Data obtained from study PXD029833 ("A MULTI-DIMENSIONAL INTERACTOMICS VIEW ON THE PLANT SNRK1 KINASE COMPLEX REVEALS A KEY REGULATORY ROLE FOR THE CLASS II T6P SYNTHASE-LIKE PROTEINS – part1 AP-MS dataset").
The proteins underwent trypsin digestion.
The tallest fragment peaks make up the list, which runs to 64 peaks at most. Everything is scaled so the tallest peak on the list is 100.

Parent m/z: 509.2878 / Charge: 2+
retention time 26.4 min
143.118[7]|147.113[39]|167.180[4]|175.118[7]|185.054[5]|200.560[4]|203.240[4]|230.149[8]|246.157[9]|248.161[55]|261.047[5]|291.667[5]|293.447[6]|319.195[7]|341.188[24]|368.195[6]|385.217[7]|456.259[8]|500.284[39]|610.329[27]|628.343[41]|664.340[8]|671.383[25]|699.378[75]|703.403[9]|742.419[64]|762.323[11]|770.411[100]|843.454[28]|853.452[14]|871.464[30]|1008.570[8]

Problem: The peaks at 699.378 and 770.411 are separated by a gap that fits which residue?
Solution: Between the peaks lies a gap of 71.033, matching alanine (A), for which the residue mass is 71.037.

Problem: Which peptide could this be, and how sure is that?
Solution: RVEAATAATK
Match confidence: secure

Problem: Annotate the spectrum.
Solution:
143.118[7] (?)|147.113[39] (y1)|167.180[4] (?)|175.118[7] (?)|185.054[5] (?)|200.560[4] (?)|203.240[4] (?)|230.149[8] (y2-H2O)|246.157[9] (?)|248.161[55] (y2)|261.047[5] (?)|291.667[5] (?)|293.447[6] (?)|319.195[7] (y3)|341.188[24] (b7-H2O²⁺)|368.195[6] (b3-NH3)|385.217[7] (b3)|456.259[8] (b4)|500.284[39] (p-H2O²⁺)|610.329[27] (b6-H2O)|628.343[41] (b6)|664.340[8] (?)|671.383[25] (a7)|699.378[75] (b7)|703.403[9] (?)|742.419[64] (a8)|762.323[11] (?)|770.411[100] (b8)|843.454[28] (y9-H2O)|853.452[14] (b9-H2O)|871.464[30] (b9)|1008.570[8] (?)

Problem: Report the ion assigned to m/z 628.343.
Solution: m/z 628.343: b6, the first 6 residues (RVEAAT), charge 1+.

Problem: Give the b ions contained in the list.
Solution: b3, b4, b6, b7, b8 and b9.